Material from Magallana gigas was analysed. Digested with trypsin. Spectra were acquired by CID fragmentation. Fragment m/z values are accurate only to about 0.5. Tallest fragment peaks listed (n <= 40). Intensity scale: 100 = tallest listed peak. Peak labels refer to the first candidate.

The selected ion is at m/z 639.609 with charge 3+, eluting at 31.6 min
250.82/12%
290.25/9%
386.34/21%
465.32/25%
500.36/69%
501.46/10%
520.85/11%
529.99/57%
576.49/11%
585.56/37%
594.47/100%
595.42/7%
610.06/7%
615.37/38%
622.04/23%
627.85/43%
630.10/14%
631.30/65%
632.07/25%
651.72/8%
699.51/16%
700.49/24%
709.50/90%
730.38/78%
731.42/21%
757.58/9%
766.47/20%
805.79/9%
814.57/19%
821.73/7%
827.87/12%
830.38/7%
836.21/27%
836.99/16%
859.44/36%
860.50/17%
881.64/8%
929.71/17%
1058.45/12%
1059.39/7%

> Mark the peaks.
{"250.82": "y4++", "290.25": "y2+", "386.34": "b3+", "465.32": "b8++ or b4-H2O+", "500.36": "y4+", "501.46": "y4+ M+1", "520.85": "b9-H2O++", "529.99": "b9++", "585.56": "b10-H2O++", "594.47": "b10++", "610.06": "y10++", "615.37": "y5+", "651.72": "b11++", "699.51": "b6+", "700.49": "b12-H2O++", "709.50": "b12++", "730.38": "y6+", "731.42": "y6+ M+1", "766.47": "y13++", "814.57": "b14++ or b7+", "830.38": "y14++", "859.44": "y7+", "860.50": "y7+ M+1", "1058.45": "b9+", "1059.39": "b9+ M+1"}

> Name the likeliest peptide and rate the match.
TRQPSEDDEEDDPLDR
Certainty: 0.99